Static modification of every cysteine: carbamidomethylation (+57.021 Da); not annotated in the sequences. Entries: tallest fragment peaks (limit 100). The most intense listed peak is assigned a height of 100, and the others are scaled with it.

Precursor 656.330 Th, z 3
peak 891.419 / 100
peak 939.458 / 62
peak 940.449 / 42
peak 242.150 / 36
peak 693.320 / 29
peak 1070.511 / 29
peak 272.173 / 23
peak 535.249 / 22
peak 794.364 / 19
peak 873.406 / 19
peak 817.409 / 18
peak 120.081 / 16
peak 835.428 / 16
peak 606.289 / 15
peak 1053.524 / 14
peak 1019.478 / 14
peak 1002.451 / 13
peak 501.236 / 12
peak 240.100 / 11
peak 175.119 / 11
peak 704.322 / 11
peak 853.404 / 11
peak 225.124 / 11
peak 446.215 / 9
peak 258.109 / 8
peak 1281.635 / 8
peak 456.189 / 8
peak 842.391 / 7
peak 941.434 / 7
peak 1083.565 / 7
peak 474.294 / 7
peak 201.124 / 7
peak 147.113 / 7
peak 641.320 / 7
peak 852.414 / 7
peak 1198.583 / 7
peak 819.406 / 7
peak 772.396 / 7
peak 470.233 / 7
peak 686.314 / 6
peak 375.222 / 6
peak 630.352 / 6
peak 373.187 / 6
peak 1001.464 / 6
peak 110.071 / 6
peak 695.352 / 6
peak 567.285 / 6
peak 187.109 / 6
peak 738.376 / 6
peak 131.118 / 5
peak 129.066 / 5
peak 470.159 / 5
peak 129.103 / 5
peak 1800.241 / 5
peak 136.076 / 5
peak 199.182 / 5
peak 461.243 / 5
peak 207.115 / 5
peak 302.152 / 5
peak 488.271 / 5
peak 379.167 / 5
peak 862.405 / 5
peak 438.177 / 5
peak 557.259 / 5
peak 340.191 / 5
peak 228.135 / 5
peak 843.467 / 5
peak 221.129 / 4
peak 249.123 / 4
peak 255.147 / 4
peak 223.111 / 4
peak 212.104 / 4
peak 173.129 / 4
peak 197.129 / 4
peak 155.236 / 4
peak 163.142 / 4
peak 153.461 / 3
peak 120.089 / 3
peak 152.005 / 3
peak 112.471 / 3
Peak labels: [(891.42, "y9"), (939.46, "y18-H2O 2+"), (242.15, "int(IQ)"), (693.32, "y7"), (535.25, "y5"), (794.36, "y8"), (873.41, "y9-H2O"), (817.41, "b8-H2O"), (120.08, "F immonium"), (835.43, "b8"), (606.29, "y6"), (1019.48, "y10"), (1002.45, "y10-NH3"), (501.24, "y10-H2O 2+"), (175.12, "y1"), (704.32, "b7-H2O"), (446.22, "y9 2+"), (201.12, "int(SL)"), (772.40, "y15-NH3 2+"), (373.19, "y3-H2O"), (1001.46, "y10-H2O"), (129.07, "int(AG)"), (302.15, "b3-H2O"), (221.13, "int(TF-CO)"), (249.12, "int(TF)"), (173.13, "int(SL-CO)")]
Candidate peptides:
  ATFSDSLLIQPTSAGSTDR: 90%
Matched intensity: 54%; Cleavages seen: 8 of 18; Source protein: Isoform 4 of Microtubule-associated protein 2 (MAP2, P11137-4); Residues: 202-220; Organism: Homo sapiens; Measured neutral mass: 1965.968 Da; Order taken from the database: A1-L8, G15-D18

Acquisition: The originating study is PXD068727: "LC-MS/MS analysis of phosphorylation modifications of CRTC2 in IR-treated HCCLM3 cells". The sample was obtained from Homo sapiens. Sample conditions: strain: HCCLM3; material: cells; treatment: ionizing irradiation; extract: CRTC2 pull-down, tryptic digest. Protein digestion was performed with trypsin. MS instrument: Orbitrap Eclipse | fragmentation: HCD.